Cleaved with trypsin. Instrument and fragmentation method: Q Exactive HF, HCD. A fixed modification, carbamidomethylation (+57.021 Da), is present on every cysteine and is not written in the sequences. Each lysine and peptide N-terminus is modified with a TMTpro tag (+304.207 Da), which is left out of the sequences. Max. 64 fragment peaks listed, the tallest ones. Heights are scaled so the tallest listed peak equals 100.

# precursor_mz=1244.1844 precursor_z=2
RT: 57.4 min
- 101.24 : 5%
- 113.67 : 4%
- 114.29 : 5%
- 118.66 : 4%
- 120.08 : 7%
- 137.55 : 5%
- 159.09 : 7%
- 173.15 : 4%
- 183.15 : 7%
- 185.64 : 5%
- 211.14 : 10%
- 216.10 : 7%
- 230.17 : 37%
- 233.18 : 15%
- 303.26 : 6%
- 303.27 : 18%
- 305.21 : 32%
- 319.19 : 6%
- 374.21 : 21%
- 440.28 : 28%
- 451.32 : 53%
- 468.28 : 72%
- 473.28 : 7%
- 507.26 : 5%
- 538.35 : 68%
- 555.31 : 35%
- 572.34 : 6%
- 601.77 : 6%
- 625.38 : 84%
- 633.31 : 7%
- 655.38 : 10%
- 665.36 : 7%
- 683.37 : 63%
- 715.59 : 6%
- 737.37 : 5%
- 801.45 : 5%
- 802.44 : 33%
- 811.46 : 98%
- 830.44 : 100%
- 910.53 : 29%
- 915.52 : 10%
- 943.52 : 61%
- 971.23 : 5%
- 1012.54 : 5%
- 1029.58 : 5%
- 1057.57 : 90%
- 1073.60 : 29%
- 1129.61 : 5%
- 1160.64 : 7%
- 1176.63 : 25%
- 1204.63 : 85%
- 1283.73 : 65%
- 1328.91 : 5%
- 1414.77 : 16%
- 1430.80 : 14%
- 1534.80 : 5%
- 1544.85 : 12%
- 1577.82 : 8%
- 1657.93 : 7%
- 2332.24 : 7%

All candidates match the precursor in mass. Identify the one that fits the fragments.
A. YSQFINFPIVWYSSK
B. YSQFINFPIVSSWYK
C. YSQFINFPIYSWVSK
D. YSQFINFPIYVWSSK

D. Matching b and y ions: 16 for A, 14 for B, 17 for C and 19 for D.

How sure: 0.99
Annotated peaks: 120.08 F immonium | 159.09 W immonium | 183.15 int PI-CO | 211.14 int PI | 216.10 int SQ | 305.21 whole tag | 374.21 int PIY | 440.28 a(1) | 451.32 y(1) | 468.28 b(1) | 473.28 int PIYV | 538.35 y(2) | 555.31 b(2) | 625.38 y(3) | 655.38 a(3) | 665.36 b(3)-H2O | 683.37 b(3) | 802.44 a(4) | 811.46 y(4) | 830.44 b(4) | 910.53 y(5) | 915.52 a(5) | 943.52 b(5) | 1029.58 a(6) | 1057.57 b(6) | 1073.60 y(6) | 1176.63 a(7) | 1204.63 b(7) | 1283.73 y(8) | 1414.77 b(9) | 1430.80 y(9) | 1544.85 y(10) | 1577.82 b(10) | 1657.93 y(11)